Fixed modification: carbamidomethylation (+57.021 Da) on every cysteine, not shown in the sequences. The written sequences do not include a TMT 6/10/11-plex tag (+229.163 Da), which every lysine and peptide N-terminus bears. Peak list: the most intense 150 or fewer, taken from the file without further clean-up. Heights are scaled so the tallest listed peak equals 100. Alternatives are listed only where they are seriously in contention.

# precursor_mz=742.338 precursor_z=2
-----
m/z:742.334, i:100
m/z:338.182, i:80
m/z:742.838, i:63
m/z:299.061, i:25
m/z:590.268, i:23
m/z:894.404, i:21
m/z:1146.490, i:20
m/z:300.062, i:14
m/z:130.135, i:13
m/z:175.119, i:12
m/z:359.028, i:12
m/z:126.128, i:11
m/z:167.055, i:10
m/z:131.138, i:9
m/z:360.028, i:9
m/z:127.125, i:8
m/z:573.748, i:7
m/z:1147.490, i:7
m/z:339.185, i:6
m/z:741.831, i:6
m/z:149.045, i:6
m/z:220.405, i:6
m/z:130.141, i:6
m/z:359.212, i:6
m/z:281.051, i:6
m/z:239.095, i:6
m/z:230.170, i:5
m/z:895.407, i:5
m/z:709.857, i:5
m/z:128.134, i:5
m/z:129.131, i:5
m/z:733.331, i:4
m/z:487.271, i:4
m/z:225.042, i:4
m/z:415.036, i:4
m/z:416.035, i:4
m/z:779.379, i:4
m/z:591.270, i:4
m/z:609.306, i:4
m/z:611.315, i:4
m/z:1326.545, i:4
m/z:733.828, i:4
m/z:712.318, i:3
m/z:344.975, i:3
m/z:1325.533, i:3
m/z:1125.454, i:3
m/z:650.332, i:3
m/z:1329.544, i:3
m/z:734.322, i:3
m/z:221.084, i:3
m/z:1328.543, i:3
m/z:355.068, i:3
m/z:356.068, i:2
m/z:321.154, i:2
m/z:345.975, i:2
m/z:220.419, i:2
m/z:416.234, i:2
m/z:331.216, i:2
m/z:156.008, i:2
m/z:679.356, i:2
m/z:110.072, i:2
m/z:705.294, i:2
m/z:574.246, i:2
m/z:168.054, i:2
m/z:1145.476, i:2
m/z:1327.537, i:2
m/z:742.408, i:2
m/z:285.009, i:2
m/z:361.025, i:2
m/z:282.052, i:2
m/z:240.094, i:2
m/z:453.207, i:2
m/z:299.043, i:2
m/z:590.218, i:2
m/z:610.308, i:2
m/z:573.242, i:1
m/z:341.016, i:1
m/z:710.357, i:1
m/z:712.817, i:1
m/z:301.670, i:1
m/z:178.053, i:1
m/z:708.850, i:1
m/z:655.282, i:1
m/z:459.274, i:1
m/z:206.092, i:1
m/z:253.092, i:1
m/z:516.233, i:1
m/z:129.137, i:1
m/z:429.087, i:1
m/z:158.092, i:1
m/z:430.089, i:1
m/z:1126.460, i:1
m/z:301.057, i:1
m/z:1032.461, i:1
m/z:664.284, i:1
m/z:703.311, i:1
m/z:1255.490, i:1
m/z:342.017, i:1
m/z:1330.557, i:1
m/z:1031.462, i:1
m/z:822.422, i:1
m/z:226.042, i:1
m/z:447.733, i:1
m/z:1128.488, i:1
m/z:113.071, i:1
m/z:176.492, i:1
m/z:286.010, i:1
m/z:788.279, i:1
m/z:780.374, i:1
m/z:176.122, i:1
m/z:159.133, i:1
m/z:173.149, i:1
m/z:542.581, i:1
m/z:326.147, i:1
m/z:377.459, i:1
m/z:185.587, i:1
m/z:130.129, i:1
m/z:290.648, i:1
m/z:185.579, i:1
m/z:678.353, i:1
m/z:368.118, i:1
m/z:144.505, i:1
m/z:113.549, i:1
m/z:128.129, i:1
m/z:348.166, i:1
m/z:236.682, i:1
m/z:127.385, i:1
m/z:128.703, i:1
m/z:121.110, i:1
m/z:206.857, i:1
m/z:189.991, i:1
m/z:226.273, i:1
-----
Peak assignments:
175.119  y1
338.182  y2
453.207  y3
590.268  y4
705.294  y5
1125.454  y9
359.212  b1
416.234  b2
487.271  b3
650.332  b4
779.379  b5
894.404  b6
1031.462  b7
516.233  b7++
1146.490  b8
573.748  b8++
655.282  b9++
158.092  y1-NH3
321.154  y2-NH3
573.242  y4-NH3
1128.488  b8-H2O
331.216  a1
459.274  a3
733.331  precursor-H2O++
742.334  precursor++
253.092  int. DH
368.118  int. DHD
110.072  imm(H)
230.170  whole tag
126.128  reporter
127.125  reporter
128.129  reporter
128.134  reporter
129.131  reporter
129.137  reporter
130.129  reporter
130.135  reporter
130.141  reporter
131.138  reporter
176.122  y1 iso1
339.185  y2 iso1
574.246  b8++ iso1
591.270  y4 iso1
733.828  precursor-H2O++ iso1
742.838  precursor++ iso1
895.407  b6 iso1
1032.461  b7 iso1
1126.460  y9 iso1
1147.490  b8 iso1
Suggested sequence: EGAYEDHDYR 0.99
PTMs: only the fixed ones
Molecular formula: C61[13C]4H91N16[15N]O23
Monoisotopic mass: 1482.6578 Da
Bonds covered: 9 of 9
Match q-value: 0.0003
Neutral mass: 1482.661 Da

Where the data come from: Source organism: Oceanidesulfovibrio marinus. Sample details: run type: fraction series; strain: CS1; material: cells. The sample was digested using trypsin. The spectra come from Q Exactive Plus, and fragmentation was by HCD.